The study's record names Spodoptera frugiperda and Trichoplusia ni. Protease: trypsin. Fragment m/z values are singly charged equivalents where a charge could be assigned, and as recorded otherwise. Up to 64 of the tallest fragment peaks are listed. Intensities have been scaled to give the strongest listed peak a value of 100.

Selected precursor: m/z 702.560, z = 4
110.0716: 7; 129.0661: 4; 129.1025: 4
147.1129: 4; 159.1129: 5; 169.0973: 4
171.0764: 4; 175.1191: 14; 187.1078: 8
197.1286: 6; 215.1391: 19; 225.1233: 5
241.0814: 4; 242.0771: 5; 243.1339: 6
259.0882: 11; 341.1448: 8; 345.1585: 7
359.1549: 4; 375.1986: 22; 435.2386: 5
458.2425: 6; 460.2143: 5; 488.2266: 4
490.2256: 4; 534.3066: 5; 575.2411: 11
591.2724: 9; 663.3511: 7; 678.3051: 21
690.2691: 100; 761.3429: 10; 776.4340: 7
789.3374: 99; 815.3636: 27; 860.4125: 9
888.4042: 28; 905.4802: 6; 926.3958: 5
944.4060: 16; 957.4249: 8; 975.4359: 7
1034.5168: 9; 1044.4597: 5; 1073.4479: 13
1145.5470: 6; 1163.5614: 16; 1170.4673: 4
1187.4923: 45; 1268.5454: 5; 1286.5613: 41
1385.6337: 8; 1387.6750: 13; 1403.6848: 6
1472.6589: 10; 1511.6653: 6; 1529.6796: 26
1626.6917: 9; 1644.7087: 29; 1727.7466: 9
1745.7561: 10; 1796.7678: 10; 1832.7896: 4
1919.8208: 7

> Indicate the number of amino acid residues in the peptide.
26 residues in total.

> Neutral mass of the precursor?
First m/z − 1.00728, then × 4: 2806.211 Da.

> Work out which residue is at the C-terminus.
R = arginine.

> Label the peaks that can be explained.
690.2691 is b6; 789.3374 is b7; 1187.4923 is y10; 1286.5613 is y11; 1644.7087 is y15; 888.4042 is b8; 815.3636 is y7; 1529.6796 is y14; 375.1986 is y3; 678.3051 is y6; 944.4060 is y8; 175.1191 is y1; 1073.4479 is y9; 575.2411 is b5; 1745.7561 is y16; 1472.6589 is y13; 761.3429 is b15^2; 860.4125 is a8; 1626.6917 is y15-18; 1727.7466 is y16-18; 591.2724 is y5; 1385.6337 is y12; 957.4249 is b9-18; 187.1078 is int(VS); 1919.8208 is y18; 975.4359 is b9; 110.0716 is immonium H; 1511.6653 is y14-18; 460.2143 is b4; 1268.5454 is y11-18; 159.1129 is int(VS-28); 1044.4597 is b10-18; 926.3958 is y8-18; 488.2266 is b9^2; 1170.4673 is y10-17; 490.2256 is y4; 169.0973 is int(VS-18); 1832.7896 is y17; 359.1549 is int(N[Deamidated]GSV)

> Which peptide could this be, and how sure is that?
SRTDDDVVSSTN[Deamidated]GSVVNEEHSTDAER - 0.95

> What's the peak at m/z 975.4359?
The signal at m/z 975.4359 is annotated b9: the first 9 residues (SRTDDDVVS), charge 1+.

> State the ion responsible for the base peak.
The peak at m/z 690.2691 is assigned to b6, which represents the first 6 residues (SRTDDD), charge 1+.